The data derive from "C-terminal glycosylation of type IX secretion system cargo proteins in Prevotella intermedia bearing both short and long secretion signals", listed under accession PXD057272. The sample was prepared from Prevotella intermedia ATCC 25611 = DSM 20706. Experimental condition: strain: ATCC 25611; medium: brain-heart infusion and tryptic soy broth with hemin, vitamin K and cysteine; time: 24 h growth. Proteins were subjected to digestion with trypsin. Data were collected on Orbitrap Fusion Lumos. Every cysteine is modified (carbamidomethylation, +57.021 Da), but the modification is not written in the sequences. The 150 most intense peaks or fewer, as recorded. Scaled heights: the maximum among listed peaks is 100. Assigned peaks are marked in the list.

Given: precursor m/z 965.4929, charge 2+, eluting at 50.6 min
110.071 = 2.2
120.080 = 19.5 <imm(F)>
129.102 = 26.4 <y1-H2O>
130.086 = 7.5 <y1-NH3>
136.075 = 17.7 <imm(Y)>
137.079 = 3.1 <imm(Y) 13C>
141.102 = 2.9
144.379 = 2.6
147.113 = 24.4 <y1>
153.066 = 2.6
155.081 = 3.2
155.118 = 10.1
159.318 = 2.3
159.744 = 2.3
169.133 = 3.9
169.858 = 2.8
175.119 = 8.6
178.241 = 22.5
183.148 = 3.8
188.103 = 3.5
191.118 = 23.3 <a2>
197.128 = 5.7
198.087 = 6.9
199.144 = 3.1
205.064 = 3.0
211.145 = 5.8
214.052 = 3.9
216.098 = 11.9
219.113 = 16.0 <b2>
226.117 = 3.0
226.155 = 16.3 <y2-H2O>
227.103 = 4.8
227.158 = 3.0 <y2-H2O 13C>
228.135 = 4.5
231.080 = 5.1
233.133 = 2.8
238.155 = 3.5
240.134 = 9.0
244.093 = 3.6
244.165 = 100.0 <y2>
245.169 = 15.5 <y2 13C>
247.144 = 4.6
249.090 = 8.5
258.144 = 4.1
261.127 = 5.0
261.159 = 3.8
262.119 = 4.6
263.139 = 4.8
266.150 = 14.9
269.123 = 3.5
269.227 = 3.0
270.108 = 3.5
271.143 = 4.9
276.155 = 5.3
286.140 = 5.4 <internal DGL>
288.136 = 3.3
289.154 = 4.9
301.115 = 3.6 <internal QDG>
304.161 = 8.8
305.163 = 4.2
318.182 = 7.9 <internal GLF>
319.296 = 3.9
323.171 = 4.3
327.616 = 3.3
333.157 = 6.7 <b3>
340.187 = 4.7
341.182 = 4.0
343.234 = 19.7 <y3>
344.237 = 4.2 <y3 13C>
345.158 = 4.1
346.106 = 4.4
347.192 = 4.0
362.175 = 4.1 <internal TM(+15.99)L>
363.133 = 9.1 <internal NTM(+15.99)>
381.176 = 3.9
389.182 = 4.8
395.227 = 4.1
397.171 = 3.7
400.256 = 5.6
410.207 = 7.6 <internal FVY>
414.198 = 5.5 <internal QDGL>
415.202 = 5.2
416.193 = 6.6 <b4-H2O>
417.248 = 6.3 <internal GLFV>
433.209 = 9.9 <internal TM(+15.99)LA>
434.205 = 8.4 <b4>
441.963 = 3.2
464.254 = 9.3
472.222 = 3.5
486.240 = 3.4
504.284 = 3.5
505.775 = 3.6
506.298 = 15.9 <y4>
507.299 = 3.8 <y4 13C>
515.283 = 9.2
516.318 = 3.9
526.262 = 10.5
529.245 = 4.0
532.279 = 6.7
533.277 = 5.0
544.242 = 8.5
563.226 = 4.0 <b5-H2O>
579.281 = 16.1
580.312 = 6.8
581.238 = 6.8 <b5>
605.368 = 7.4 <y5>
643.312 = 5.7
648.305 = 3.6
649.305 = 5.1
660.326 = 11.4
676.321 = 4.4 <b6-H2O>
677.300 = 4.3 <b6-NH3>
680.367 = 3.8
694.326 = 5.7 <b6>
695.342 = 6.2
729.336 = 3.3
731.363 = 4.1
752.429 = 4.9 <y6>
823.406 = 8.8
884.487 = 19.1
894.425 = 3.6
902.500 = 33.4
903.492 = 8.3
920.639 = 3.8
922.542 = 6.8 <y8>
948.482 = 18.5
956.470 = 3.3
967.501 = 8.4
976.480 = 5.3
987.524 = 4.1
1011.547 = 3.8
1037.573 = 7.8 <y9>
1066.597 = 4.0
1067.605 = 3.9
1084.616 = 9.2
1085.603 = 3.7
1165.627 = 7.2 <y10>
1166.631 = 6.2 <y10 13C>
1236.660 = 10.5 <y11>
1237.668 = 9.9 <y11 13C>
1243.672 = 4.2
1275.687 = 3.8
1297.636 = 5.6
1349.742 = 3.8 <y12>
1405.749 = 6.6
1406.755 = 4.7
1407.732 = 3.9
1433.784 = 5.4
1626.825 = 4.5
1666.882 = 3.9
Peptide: AFNTM(+15.99)LAQDGLFVYVPK
Match probability: 99%
Mods: oxidation on M5 | Formula: C90H136N20O25S | Mass error: +0.3 ppm | Intensity explained: 44% | Observed mass: 1928.971 Da | Peptide ends: one end was not made by the enzyme | Order not shown by the fragments: A1-F2, G10-L11